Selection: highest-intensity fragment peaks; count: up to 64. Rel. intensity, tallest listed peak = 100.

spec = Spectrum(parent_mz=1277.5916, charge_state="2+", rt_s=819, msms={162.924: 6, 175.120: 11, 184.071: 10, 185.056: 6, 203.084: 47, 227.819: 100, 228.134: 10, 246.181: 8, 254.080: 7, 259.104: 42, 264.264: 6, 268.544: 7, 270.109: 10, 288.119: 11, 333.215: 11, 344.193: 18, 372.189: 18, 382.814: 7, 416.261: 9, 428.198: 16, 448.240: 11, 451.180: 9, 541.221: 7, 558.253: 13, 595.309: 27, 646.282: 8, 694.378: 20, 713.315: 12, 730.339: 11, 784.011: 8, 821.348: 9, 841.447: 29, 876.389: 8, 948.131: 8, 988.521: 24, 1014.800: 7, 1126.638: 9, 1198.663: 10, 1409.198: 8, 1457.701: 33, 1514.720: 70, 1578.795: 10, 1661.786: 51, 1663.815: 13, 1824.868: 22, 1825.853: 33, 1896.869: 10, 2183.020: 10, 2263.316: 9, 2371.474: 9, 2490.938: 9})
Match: NSGIADTAYFGPENEFFVFDSVK
Confidence in the match: very strong
Alternative assignments: none close
PTMs: none
Molecular formula: C118H164N26O38
Mass error: -0.5 ppm
Bond coverage: 14 of 22
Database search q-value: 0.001
Order taken from the database: N1-G3, A5-D6, T7-A8, P12-E15, V22-K23
Peak identities: 1514.720 [y13], 1661.786 [y14], 259.104 [b3], 1457.701 [y12], 841.447 [y7], 595.309 [y5], 988.521 [y8], 1824.868 [y15], 694.378 [y6], 344.193 [a4], 372.189 [b4], 558.253 [b6], 713.315 [b8-NH3], 333.215 [y3], 730.339 [b8], 288.119 [int. ADT], 448.240 [y4], 2183.020 [y19], 184.071 [b2-H2O], 270.109 [int. ADT-H2O], 246.181 [y2], 541.221 [b6-NH3], 185.056 [b2-NH3]

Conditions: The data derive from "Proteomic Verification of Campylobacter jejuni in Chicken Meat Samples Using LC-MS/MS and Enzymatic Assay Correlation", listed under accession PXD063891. Sample origin: Campylobacter jejuni. Recorded for this sample: material: bacterial colonies isolated from retail chicken meat; medium: selective agar, microaerobic, 37 °C; extract: whole-cell lysate, in-gel trypsin digest. Digested with trypsin. What were the spectra measured on? Orbitrap Exploris 240.